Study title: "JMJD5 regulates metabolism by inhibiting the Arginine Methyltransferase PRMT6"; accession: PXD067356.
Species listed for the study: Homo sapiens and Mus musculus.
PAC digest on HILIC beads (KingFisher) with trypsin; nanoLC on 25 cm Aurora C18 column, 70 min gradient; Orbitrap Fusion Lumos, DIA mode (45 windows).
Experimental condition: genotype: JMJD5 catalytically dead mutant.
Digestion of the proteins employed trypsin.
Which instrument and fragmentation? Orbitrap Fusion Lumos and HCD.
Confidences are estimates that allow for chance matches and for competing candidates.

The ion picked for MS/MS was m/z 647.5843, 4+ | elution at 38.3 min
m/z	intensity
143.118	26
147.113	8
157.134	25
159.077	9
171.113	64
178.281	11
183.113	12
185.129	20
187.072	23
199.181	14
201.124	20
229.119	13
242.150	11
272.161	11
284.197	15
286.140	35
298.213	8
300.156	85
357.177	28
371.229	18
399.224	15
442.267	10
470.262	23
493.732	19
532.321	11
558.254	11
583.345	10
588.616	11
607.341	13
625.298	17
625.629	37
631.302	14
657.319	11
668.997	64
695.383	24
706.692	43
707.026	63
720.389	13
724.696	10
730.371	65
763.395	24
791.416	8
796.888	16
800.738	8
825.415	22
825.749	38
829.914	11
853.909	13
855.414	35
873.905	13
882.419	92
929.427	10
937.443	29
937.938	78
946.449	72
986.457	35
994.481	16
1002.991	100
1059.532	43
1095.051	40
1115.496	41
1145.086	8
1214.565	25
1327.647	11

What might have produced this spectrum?
LGEVALLQGNHQIVEMC[Carbamidomethyl]YQRTK, 0.99

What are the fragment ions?
a2 (143.118); y1 (147.113); internal-AL-CO (157.134); internal-GE-CO (159.077); b2 (171.113); internal-AL (185.129); internal-GE (187.072); internal-EV-CO (201.124); internal-EV (229.119); internal-LQ (242.150); a3 (272.161); internal-VAL (284.197); internal-GEV (286.140); internal-ALL (298.213); b3 (300.156); internal-GEVA (357.177); a4 (371.229); b4 (399.224); a5 (442.267); b5 (470.262); y7^2+ (493.732); y4 (532.321); y8^2+ (558.254); b6 (583.345); y14^3+ (588.616); y15^3+ (631.302); y16^3+ (668.997); y5 (695.383); y17^3+ (706.692); y17^3+ iso1 (707.026); y18^3+ (730.371); y19^3+ (763.395); y12^2+ (796.888); y21^3+ (825.415); y21^3+ iso1 (825.749); y13^2+ (853.909); y6 (855.414); y14-NH3^2+ (873.905); y14^2+ (882.419); y15-H2O^2+ (937.443); y15-NH3^2+ (937.938); y15^2+ (946.449); y7 (986.457); y16-NH3^2+ (994.481); y16^2+ (1002.991); y17^2+ (1059.532); y18^2+ (1095.051); y8 (1115.496); y9 (1214.565); y10 (1327.647)

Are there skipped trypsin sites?
The enzyme failed to cut after R20, giving a count of 1.

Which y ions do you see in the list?
y1, y4, y5, y6, y7, y8, y9, y10, y12, y13, y14, y15, y16, y17, y18, y19 and y21.